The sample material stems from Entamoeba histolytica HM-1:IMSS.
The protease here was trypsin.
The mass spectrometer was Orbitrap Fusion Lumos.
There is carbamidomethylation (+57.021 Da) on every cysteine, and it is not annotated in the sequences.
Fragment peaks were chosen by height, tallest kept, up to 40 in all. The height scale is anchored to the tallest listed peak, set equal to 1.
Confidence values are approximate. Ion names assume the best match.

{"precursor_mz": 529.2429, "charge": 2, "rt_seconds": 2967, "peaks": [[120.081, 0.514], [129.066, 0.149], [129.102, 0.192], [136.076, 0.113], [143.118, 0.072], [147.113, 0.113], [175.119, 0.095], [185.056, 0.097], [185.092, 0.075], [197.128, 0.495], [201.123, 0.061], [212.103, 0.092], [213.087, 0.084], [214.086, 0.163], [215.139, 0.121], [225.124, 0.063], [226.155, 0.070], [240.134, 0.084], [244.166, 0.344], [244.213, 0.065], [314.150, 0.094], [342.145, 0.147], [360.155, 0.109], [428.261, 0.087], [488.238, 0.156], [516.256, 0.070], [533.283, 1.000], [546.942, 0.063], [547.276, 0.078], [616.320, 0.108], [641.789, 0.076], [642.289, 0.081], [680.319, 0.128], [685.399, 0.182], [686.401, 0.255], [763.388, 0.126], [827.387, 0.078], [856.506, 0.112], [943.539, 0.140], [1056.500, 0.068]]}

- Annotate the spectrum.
  y1	175.119
y4	533.283
y5	680.319
y6	827.387
y4-NH3	516.256
y5-CH4SO	616.320
y6-CH4SO	763.388
b2-H2O	213.087
b3-H2O	360.155
Imm-F	120.081

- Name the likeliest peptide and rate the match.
  ETFM(+15.99)PNFR (0.99)

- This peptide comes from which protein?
  3-ketoacyl-CoA synthase (EHI_158240, C4M2E3), residues 400 to 407.

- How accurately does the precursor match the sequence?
  Calculation gives m/z 529.2422, hence an error of +1.3 ppm.